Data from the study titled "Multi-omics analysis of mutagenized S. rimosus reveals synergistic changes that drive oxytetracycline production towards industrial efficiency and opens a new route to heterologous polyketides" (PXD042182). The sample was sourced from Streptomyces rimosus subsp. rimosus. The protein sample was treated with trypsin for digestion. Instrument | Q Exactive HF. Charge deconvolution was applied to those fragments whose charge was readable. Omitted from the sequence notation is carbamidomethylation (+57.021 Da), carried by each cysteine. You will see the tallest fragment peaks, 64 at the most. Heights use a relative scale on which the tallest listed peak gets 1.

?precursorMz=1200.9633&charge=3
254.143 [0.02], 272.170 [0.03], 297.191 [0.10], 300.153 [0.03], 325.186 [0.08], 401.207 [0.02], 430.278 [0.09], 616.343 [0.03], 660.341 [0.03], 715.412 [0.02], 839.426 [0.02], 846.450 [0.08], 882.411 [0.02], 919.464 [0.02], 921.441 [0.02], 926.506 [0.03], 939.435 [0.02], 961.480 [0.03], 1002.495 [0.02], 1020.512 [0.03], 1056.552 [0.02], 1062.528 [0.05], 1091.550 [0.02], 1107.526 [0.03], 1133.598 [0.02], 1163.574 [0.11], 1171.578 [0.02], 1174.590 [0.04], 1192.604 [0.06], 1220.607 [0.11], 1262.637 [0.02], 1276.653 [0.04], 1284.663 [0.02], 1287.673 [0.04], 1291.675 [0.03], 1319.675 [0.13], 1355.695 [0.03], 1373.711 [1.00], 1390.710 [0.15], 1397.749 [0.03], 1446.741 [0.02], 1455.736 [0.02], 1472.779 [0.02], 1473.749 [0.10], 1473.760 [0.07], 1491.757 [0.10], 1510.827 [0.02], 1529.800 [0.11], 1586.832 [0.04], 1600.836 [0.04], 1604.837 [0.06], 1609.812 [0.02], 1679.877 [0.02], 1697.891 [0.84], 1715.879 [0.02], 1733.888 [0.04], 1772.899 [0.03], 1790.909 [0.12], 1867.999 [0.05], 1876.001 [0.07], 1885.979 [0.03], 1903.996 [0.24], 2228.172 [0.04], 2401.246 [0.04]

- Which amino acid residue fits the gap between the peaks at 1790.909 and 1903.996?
  Measured gap 113.087 versus residue mass 113.084: a match to leucine or isoleucine (L/I).

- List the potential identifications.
  WLTAGESHGPALVATLEGLPAGVPITTDMVADALAR
Confidence: 99%

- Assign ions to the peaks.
  300.153: int(LEG)
325.186: int(PAGV)
430.278: y4
616.343: y6
660.341: b13++
715.412: y7
846.450: y8
882.411: b8
939.435: b9
961.480: y9
1062.528: y10
1107.526: b11
1163.574: y11
1220.607: b12
1276.653: y12
1291.675: a13
1319.675: b13
1355.695: y13-H2O
1373.711: y13
1390.710: b14
1472.779: y14
1473.749: b15-H2O
1491.757: b15
1529.800: y15
1586.832: b16-H2O
1600.836: y16
1604.837: b16
1679.877: y17-H2O
1697.891: y17
1715.879: b17-H2O
1733.888: b17
1772.899: b18-H2O
1790.909: b18
1867.999: y19
1876.001: a19
1885.979: b19-H2O
1903.996: b19
2228.172: b23

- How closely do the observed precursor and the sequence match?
  Error in ppm: +0.6 (calculated m/z 1200.9625).